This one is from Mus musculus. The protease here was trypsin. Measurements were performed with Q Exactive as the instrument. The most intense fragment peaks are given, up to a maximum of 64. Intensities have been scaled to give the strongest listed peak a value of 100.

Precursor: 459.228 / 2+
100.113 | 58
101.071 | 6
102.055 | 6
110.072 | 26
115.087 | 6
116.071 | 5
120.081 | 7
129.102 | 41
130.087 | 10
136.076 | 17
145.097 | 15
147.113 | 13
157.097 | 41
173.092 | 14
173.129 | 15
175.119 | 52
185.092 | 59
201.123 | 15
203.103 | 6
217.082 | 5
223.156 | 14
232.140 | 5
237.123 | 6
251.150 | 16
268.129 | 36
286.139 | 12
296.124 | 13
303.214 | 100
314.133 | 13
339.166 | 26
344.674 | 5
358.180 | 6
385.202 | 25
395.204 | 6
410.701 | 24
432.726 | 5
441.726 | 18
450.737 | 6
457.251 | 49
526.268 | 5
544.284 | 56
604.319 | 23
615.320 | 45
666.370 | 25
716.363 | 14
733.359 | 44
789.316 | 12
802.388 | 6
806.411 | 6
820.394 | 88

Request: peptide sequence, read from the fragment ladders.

The precursor at m/z 459.228, charge 2+, has a neutral mass of 916.441 Da.

y ladder, read from the C-terminal end, beginning with water plus a proton (19.018):
y1 175.119: +156.101 = R
y2 303.214: +128.095 = K
y4 604.319: +301.105 = a gap that may be D + W (this step gives no order)
y5 733.359: +129.040 = E
y6 820.394: +87.035 = S
Mass difference, last y ion to MH+: 97.05 = P

b series, read from the N-terminus, beginning at a proton (1.007):
b2 185.092: +184.085 = a gap that may be P + S (this step gives no order)
b3 314.133: +129.041 = E

Result: PSE[301.105 Da]KR, incomplete where a mass is shown.

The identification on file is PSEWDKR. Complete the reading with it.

301.105 = WD (calculated 301.106)
Peptide mass: 916.440 Da (calculated).

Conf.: 95%
Marked peaks: 102.055 [imm. E], 157.097 [a2], 175.119 [y1], 185.092 [b2], 217.082 [internal-SE], 286.139 [a3], 296.124 [b3-H2O], 303.214 [y2], 314.133 [b3], 358.180 [y5-H2O^2], 410.701 [y6^2], 604.319 [y4], 733.359 [y5], 802.388 [y6-H2O], 820.394 [y6]